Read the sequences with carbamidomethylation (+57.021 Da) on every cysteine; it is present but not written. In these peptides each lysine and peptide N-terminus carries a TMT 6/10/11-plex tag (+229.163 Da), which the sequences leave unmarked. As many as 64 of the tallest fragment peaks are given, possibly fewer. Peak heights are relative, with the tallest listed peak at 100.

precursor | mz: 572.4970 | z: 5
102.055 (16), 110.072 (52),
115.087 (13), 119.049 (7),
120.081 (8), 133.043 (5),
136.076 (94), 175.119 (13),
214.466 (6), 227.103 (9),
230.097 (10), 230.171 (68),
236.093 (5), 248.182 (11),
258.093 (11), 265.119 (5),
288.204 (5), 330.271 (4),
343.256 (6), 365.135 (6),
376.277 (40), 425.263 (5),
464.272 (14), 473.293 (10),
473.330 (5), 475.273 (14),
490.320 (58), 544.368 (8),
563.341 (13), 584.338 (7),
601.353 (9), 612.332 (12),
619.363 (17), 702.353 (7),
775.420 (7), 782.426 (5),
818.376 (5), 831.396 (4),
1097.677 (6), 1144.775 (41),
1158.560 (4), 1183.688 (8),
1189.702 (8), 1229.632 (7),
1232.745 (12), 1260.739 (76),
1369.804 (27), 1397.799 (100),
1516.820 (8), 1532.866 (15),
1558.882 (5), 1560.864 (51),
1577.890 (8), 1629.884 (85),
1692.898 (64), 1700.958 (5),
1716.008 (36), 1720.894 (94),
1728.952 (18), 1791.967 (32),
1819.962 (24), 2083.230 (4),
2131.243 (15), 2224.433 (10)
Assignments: 102.055: Imm-E, 110.072: Imm-H, 120.081: Imm-F, 133.043: Imm-C(cam), 136.076: Imm-Y, 230.097: PC-CO internal, 230.171: whole tag, 258.093: PC internal, 376.277: y_1, 464.272: b_2, 473.293: y_2-NH3, 490.320: y_2, 563.341: b_3, 601.353: y_3-H2O, 619.363: y_3, 775.420: b_5, 782.426: y_4, 1189.702: b_7, 1232.745: a_8, 1260.739: b_8, 1369.804: a_9, 1397.799: b_9, 1532.866: a_10, 1560.864: b_10, 1692.898: a_11, 1720.894: b_11, 1791.967: a_12, 1819.962: b_12
Suggested sequence: SFVPDKGAHYCVPCYENK
ID confidence: secure
Mods: only the fixed ones
Elemental formula: C120[13C]12H199N28[15N]3O35S2
Monoisotopic mass: 2857.4500 Da
Precursor error: -0.5 ppm
Explained intensity: 69%
Bonds covered: 13 of 17
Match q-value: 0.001
Protein match: Four and a half LIM domains protein 3 (FHL3, Q13643)
Position in protein: 140-157
Order not fixed by the main ion series: S1-F2, P4-D5, K6-G7, P13-C14

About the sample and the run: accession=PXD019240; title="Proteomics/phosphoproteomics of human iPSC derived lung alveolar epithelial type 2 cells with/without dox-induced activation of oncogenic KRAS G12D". Sample: Homo sapiens. Enzymatic digestion was performed using trypsin. Note that the instrument was Q Exactive HF-X. Where isotope peaks gave a fragment's charge, it was converted to its singly charged m/z.